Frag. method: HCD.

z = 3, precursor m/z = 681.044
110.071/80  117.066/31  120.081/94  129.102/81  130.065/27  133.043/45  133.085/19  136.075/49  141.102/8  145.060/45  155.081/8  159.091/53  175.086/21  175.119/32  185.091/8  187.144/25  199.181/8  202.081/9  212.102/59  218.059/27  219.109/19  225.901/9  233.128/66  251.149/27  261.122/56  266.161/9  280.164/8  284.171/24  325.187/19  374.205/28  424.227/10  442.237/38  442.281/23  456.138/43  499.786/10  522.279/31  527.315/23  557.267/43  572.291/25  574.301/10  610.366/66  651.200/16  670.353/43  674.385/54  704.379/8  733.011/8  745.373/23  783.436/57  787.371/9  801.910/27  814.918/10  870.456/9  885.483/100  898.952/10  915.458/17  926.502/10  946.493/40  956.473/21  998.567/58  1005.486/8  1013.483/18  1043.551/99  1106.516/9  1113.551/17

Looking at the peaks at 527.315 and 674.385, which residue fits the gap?
The spacing comes out at 147.070. That corresponds to phenylalanine (F), residue mass 147.068.

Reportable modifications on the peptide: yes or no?
No, none.

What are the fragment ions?
b8 = 885.483, y9 = 1043.551, immonium F = 120.081, y1-18 = 129.102, immonium H = 110.071, PY-28 internal = 233.128, PN internal = 212.102, b9 = 998.567, y7 = 783.436, PY internal = 261.122, b6 = 674.385, immonium Y = 136.075, y6 = 670.353, y5 = 557.267, y8 = 946.493, y4 = 442.237, y9^2 = 522.279, LPY internal = 374.205, y2 = 284.171, b5 = 527.315, PNL internal = 325.187, b9^2 = 499.786, y4-18 = 424.227, y2-18 = 266.161, b3-18^2 = 141.102

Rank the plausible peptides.
KLGLDFPNLPYLIDGTHK
Reliability: 99%
Not ruled out: none found

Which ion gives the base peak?
You are looking at b8 at m/z 885.483, which corresponds to the first 8 residues (KLGLDFPN), charge 1+.

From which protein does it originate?
Glutathione S-transferase Mu 2 (GSTM2, P28161), residues 52 to 69.